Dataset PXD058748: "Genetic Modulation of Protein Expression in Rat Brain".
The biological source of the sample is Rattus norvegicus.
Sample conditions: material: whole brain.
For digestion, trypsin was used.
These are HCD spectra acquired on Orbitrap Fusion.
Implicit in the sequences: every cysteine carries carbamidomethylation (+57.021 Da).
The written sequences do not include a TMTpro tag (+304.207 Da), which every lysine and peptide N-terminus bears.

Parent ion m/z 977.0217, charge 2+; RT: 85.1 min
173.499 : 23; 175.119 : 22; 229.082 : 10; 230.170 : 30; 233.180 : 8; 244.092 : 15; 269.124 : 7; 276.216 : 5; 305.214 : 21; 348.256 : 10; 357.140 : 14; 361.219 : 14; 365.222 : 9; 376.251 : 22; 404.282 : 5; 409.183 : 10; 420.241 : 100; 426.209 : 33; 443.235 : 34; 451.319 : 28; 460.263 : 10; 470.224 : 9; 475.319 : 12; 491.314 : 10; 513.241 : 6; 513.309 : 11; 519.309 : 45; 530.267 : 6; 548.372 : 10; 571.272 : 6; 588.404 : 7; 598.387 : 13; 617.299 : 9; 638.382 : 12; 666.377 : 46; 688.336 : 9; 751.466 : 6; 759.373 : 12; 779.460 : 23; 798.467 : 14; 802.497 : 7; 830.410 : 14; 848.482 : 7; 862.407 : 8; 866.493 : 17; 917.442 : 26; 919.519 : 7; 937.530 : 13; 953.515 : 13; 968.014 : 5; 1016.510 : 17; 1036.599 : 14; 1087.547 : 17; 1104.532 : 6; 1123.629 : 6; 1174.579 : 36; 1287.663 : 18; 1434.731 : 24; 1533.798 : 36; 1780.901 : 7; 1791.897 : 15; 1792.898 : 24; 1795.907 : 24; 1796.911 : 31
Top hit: DVFLSAVSAAASSPGNR - very high
Modified residues: only the fixed ones
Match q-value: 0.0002
Protein's organism: Rattus norvegicus
Observed mass: 1952.029 Da
Fragment ions: b1 420.241, b3 666.377, b2 519.309, y16 1533.798, y13 1174.579, y4 443.235, y4-NH3 426.209, y10 917.442, y15 1434.731, b4 779.460, y1 175.119, whole tag 305.214, y14 1287.663, b5 866.493, y11 1016.510, y12 1087.547, y9 830.410, b7 1036.599, b6 937.530, y8 759.373, a3 638.382, a2 491.314, y6 617.299, y7 688.336, b6-H2O 919.519, b5-H2O 848.482, int PGN 269.124, b8 1123.629, y5 530.267, a4 751.466, y5-NH3 513.241, prec-H2O++ 968.014